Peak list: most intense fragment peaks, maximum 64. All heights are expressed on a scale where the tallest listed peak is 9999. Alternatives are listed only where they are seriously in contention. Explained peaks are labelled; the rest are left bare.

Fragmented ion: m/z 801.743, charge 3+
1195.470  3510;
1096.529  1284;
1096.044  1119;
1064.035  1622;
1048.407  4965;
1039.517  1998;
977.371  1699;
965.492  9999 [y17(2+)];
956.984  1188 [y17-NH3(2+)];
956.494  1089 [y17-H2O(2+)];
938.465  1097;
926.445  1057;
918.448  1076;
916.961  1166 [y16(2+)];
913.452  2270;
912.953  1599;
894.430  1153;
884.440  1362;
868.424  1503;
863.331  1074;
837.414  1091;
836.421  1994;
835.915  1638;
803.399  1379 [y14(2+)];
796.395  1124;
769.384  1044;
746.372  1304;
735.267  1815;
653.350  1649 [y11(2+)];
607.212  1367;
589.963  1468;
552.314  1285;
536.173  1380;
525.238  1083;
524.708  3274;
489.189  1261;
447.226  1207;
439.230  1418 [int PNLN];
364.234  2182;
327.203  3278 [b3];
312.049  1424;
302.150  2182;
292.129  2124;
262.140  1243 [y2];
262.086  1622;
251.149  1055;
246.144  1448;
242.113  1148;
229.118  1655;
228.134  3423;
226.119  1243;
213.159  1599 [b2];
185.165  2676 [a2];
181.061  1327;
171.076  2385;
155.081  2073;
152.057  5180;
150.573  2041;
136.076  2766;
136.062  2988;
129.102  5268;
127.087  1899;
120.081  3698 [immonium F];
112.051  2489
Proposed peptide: VLNM[Oxidation]PNLNADQRNGFIQSLKD - highly likely, 90%
Mods: oxidation on M4
Monoisotopic mass: 2402.2012 Da
Bond coverage: 7 of 20
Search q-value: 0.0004
From protein: Immunoglobulin G-binding protein A (spa, P38507)
Location: 50-70
Species: Staphylococcus aureus
Measured neutral mass: 2402.207 Da
Order taken from the database: V1-L2, N6-L7, N8-D10, Q11-L19, K20-D21

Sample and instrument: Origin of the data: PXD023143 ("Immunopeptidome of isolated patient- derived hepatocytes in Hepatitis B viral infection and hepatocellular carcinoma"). The material is from Homo sapiens. Sample conditions: extract: HLA-I bound peptides (immunoprecipitation). The workflow contained no protease digestion step. Instrument: Orbitrap Fusion Lumos; fragmentation: HCD.